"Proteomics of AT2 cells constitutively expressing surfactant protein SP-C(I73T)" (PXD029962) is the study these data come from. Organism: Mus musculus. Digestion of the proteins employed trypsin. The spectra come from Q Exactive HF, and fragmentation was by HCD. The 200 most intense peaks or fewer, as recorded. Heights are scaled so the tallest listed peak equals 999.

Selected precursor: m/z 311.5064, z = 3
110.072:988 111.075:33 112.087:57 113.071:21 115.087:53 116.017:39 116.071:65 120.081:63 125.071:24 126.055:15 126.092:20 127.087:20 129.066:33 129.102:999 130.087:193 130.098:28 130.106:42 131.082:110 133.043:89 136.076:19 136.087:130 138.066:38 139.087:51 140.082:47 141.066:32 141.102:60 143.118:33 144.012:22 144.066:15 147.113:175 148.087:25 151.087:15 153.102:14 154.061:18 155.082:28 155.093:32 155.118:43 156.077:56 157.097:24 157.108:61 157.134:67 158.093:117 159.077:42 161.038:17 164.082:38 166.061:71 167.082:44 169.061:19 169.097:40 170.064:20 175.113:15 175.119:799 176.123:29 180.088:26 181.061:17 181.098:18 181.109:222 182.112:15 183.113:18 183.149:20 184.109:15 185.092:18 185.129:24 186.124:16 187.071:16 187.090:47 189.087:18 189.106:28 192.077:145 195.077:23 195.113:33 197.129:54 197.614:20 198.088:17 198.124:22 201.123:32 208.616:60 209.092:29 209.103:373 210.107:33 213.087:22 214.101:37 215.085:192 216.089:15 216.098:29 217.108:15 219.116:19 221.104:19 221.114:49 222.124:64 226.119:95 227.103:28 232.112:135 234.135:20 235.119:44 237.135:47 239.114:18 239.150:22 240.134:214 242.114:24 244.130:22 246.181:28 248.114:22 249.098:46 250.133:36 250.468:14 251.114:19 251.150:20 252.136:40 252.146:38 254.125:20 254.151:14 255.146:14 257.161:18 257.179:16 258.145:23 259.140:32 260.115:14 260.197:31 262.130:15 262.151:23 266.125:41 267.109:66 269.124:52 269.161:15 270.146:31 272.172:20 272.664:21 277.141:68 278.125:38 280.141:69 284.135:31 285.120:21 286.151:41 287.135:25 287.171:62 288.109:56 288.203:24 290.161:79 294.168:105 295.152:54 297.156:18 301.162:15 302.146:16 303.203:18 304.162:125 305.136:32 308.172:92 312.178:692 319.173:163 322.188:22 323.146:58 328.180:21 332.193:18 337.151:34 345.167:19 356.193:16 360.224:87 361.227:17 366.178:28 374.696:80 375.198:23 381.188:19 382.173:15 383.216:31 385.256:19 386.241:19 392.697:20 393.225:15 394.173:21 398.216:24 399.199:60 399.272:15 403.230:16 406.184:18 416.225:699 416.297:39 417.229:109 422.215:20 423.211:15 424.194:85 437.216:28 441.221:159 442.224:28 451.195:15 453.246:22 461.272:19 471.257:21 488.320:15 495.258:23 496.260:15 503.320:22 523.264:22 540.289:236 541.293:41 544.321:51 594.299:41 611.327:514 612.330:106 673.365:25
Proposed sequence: LAHAVHER (probable)
Elemental formula: C40H65N15O11 | Calculated monoisotopic mass: 931.4988 Da | Intensity explained: 31% | Bond coverage: 6 of 7 | From protein: Acyl-coenzyme A thioesterase 1 (Acot1, O55137) | Residues: 120-127 | Measured neutral mass: 931.497 Da | Residues the ladder does not order: L1-A2
Ion assignments:
immonium H	110.072
immonium H isotope	111.075
immonium R-NH3	112.087
y_1-H2O	157.108
a_2	157.134
y_1-NH3	158.093
y_1	175.119
y_1 isotope	176.123
b_2	185.129
y_3 2+	221.114
y_6 3+	250.133
y_6 3+ isotope	250.468
AHA internal	280.141
y_2-H2O	286.151
y_2-NH3	287.135
y_2	304.162
HAV internal	308.172
b_3	322.188
VHE internal	366.178
y_6 2+	374.696
y_6 2+ isotope	375.198
b_4	393.225
y_3-H2O	423.211
y_3-NH3	424.194
AVHE internal	437.216
y_3	441.221
y_3 isotope	442.224
y_4-NH3	523.264
y_4	540.289
y_4 isotope	541.293
y_5-NH3	594.299
y_5	611.327
y_5 isotope	612.330
Probably co-isolated: C(cam)VEKPGSR [z=3] - y_2 262.151, y_3 319.173, y_4 416.225, y_5 544.321, y_6 673.365